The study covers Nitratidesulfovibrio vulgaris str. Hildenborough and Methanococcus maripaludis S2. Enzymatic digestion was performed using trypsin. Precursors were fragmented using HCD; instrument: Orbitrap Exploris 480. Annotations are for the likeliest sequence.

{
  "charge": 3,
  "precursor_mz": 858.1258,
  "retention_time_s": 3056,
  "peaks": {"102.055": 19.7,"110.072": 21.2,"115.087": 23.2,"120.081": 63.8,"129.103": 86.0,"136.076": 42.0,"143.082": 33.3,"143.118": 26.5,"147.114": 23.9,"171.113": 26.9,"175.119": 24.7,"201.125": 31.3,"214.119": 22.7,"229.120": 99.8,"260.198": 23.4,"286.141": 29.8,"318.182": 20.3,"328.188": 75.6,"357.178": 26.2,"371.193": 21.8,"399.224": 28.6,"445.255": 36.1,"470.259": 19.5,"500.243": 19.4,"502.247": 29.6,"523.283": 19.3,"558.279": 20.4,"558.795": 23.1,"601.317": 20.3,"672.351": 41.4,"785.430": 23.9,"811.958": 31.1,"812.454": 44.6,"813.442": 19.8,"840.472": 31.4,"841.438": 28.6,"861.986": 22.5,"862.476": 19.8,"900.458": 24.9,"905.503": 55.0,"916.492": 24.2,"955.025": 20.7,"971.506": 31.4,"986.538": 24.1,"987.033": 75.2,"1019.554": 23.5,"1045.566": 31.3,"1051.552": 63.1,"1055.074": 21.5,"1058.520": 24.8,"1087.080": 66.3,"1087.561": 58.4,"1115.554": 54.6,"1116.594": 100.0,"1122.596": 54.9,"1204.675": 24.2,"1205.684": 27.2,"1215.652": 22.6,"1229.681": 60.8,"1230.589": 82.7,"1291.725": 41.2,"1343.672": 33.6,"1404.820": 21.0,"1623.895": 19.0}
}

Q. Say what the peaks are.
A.
147.114,y1 +K
502.247,y4 +HSM
601.317,y5 +V
672.351,y6 +A
785.430,y7 +L
900.458,y8 +D
971.506,y9 +A
1058.520,y10 +S
1115.554,y11 +G
558.279,y11^2
1230.589,y12 +D
1343.672,y13 +L
171.113,b2 +GL
318.182,b3 +F
1045.566,b9
523.283,b9^2
1116.594,b10 +A
558.795,b10^2
1229.681,b11 +L
129.103,y1-H2O
143.118,a2
286.141,internal LDG
371.193,internal ADLA
399.224,internal LLDG
102.055,imm E
110.072,imm H
120.081,imm F

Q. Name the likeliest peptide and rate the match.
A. GLFVKEIEEALLDGSADLAVHSMK (confident, 99%)

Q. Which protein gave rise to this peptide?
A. Porphobilinogen deaminase (hemC, Q72AV0, Nitratidesulfovibrio vulgaris), residues 59 to 82.